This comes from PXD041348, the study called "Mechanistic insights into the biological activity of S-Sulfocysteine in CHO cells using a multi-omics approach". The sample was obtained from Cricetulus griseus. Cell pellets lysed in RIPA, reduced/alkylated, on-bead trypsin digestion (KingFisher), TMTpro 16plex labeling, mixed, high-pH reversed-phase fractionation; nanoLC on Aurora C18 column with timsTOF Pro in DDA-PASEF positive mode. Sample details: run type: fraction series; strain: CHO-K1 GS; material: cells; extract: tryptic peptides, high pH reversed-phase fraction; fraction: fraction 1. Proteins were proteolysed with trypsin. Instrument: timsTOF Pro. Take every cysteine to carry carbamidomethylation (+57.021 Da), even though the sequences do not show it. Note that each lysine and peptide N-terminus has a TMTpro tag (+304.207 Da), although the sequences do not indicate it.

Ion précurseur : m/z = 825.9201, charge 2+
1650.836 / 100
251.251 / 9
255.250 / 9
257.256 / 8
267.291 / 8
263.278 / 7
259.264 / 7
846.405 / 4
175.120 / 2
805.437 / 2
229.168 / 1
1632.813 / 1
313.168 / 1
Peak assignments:
175.120 → y1
805.437 → b6
846.405 → y8
1650.836 → precursor
Candidate sequences:
#1 SVAGADSPQSSANR (60%)